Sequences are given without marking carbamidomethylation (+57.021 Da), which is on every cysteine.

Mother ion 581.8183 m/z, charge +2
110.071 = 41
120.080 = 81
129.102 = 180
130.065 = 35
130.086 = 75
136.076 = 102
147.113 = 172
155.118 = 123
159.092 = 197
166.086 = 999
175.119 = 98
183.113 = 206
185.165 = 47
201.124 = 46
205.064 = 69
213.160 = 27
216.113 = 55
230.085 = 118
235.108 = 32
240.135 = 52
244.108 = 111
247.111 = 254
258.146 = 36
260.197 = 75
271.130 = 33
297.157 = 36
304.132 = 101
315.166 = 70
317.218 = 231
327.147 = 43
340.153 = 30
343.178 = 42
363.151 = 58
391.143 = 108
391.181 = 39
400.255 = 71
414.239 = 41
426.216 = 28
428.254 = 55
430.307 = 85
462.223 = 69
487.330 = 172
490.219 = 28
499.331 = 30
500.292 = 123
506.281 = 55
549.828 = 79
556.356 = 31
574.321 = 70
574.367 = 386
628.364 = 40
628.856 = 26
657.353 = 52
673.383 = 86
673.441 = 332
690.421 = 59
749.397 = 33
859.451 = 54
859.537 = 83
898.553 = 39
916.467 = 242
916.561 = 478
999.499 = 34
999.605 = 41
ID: VM(ox)GWVSGLGLK, probability 99%
Mods: oxidation on M2
Chemical formula: C53H87N13O14S
Mass error: +0.4 ppm
Neutral mass: 1161.622 Da
Stretches of unproven order: V1-M2, V5-S6
Fragment ions:
129.102 → y1-H2O
130.086 → y1-NH3
147.113 → y1
159.092 → immonium W
183.113 → b2-CH4SO
240.135 → b3-CH4SO
247.111 → b2
258.146 → internal SGL
260.197 → y2
304.132 → b3
315.166 → internal SGLG
317.218 → y3
343.178 → internal GWV
391.143 → internal M(ox)GW
426.216 → b4-CH4SO
430.307 → y4
487.330 → y5
490.219 → b4

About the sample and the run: organism=Homo sapiens. Sample conditions: clinical group: histologically normal; time: adult; material: frontal cortex; extract: basic reversed-phase peptide fractionation; method: basic reversed-phase fractionation, LTQ Orbitrap Elite; fraction: 19. The proteins had been digested by trypsin. Fragmentation = HCD.